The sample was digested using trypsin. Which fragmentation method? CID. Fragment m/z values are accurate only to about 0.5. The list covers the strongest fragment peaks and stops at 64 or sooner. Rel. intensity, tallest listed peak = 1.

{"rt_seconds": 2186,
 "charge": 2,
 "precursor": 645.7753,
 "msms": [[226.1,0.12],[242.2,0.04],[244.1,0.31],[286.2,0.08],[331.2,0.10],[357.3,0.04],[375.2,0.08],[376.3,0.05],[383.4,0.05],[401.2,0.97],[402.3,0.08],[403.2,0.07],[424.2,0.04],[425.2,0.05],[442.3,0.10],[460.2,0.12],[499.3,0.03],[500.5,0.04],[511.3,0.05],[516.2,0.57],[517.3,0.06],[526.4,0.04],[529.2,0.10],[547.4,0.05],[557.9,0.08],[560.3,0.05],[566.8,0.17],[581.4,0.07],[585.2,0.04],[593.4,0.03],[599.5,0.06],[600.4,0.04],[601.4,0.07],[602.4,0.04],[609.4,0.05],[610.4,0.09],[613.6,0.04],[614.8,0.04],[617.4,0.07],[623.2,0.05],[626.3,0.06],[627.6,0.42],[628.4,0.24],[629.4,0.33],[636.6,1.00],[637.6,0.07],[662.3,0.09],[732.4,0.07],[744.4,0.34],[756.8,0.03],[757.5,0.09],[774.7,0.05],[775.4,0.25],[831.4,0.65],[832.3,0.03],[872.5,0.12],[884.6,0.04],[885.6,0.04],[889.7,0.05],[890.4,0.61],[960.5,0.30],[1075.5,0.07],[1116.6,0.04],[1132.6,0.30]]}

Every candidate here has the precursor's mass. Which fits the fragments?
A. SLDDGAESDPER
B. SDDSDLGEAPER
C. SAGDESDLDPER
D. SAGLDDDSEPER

It's C: SAGDESDLDPER. b and y ions matched: 8 for A, 5 for B, 17 for C and 10 for D.

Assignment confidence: 99%
Identified fragments: 636.6 precursor-H2O^2+; 401.2 y3; 831.4 y7; 890.4 b9; 516.2 y4; 744.4 y6; 629.4 y5; 960.5 y8; 1132.6 y10; 775.4 b8; 566.8 y10^2+; 460.2 b5; 872.5 b9-H2O; 529.2 b6-H2O; 442.3 b5-H2O; 331.2 b4; 662.3 b7; 757.5 b8-H2O; 557.9 y10-H2O^2+; 286.2 y2-H2O; 402.3 y3 iso1; 1075.5 y9; 517.3 y4 iso1; 547.4 b6; 499.3 y4-NH3; 832.3 y7 iso1